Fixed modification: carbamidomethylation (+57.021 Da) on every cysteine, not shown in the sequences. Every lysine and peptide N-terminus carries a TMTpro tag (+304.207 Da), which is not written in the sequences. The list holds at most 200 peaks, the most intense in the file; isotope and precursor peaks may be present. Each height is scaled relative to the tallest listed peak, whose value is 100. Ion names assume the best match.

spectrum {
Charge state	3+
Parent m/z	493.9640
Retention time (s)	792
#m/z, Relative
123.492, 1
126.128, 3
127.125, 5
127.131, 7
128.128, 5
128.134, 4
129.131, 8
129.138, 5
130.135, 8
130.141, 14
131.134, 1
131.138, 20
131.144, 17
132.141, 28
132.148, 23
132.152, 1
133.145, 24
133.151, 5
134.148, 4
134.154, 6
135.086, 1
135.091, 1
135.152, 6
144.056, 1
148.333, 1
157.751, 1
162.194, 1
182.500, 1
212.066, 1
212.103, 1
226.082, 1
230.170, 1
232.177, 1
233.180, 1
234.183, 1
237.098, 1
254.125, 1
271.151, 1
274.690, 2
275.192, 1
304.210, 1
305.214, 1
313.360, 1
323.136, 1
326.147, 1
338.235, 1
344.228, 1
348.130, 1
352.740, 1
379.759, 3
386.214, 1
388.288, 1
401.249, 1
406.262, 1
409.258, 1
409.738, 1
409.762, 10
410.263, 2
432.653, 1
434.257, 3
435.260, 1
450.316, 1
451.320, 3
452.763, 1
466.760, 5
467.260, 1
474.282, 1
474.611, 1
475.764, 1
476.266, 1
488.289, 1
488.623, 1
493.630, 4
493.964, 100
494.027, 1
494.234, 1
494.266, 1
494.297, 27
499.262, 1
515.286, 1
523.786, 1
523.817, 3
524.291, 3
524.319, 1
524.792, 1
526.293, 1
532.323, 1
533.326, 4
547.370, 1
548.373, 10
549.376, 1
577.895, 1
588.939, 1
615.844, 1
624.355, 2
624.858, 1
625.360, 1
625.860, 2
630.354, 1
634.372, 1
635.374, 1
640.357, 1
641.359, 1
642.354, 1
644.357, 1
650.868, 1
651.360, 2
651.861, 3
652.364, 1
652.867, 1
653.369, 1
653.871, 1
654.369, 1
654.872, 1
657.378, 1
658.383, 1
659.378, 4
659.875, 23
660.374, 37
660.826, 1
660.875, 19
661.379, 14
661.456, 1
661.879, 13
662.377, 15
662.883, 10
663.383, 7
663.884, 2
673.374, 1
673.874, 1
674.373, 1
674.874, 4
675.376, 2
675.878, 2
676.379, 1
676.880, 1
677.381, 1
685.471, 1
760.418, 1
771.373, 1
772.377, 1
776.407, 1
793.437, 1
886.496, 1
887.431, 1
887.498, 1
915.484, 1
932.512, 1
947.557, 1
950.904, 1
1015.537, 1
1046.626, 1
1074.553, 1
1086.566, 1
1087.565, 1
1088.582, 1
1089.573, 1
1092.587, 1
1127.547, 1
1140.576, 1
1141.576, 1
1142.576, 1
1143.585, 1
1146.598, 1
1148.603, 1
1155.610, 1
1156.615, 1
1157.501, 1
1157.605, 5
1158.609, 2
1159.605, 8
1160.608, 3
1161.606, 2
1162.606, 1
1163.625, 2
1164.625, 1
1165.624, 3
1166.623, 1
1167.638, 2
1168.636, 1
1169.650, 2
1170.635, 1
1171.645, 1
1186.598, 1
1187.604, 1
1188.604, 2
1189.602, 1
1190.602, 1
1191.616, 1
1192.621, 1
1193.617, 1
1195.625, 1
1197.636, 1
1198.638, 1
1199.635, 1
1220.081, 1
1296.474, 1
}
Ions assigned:
451.320 y(1) +K
548.373 y(2) +P
274.690 y(2)++
352.740 y(3)++ +R
409.762 y(4)++ +N
947.557 y(5) +E
474.282 y(5)++
1046.626 y(6) +V
523.817 y(6)++
434.257 b(1) +E
533.326 b(2) +V
776.407 b(4) +EN
932.512 b(5) +R
466.760 b(5)++
515.286 b(6)++ +P
344.228 y(3)-NH3++
401.249 y(4)-NH3++
644.357 b(3)-H2O
915.484 b(5)-NH3
406.262 a(1)
634.372 a(3)
488.289 prec-NH3+++
493.964 prec+++
499.262 internal VENR
305.214 intact tag
126.128 reporter
127.125 reporter
127.131 reporter
128.128 reporter
128.134 reporter
129.131 reporter
129.138 reporter
130.135 reporter
130.141 reporter
131.134 reporter
131.138 reporter
131.144 reporter
132.141 reporter
132.148 reporter
132.152 reporter
133.145 reporter
133.151 reporter
134.148 reporter
134.154 reporter
135.152 reporter
275.192 y(2)++ isotope
410.263 y(4)++ isotope
435.260 b(1) isotope
467.260 b(5)++ isotope
488.623 prec-NH3+++ isotope
524.319 y(6)++ isotope
549.376 y(2) isotope
635.374 a(3) isotope
Peptide: EVENRPK - secure, 99%
Elemental formula: C52[13C]14H112N14[15N]4O19; Calculated mass: 1478.8702 Da; Mass error: -0.0 ppm; Matched intensity: 55%; Cleavages seen: 6 of 6; Measured neutral mass: 1478.870 Da; Residues the ladder does not order: none

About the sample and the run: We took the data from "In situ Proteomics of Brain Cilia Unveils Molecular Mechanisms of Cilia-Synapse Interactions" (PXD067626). Taxonomy: Mus musculus. Sample conditions: extract: streptavidin-enriched biotinylated proteins; fraction: fraction 4. Cleavage enzyme: trypsin. The peptide ions were fragmented by HCD.